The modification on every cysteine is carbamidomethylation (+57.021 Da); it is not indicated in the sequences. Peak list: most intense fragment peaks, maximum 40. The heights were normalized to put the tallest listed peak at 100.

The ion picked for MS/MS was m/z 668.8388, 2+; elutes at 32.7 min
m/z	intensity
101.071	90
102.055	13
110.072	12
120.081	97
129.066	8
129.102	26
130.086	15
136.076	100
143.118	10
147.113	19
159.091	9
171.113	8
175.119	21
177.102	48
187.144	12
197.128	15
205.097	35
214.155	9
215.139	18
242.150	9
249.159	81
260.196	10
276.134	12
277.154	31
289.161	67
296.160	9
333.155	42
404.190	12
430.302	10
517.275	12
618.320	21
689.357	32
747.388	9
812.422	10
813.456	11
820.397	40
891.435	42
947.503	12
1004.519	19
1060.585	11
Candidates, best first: {"GFQLAMATLDGGR": 0.99}
Formula: C57H93N17O18S
Precursor mass error: +1.9 ppm
Share of listed intensity explained: 61%
Stretches of unproven order: G1-F2
What each peak is: 101.071: imm. Q, 120.081: imm. F, 175.119: y1, 177.102: a2, 187.144: TL-CO internal, 197.128: TL-H2O internal, 205.097: b2, 214.155: QL-CO internal, 215.139: TL internal, 242.150: QL internal, 276.134: FQ internal, 289.161: y3, 333.155: b3, 404.190: y4, 517.275: b5, 618.320: y6, 689.357: y7, 820.397: b8, 891.435: y9, 1004.519: y10

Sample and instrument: enzyme=trypsin. For these measurements the instrument was Q Exactive and fragmentation was done by HCD.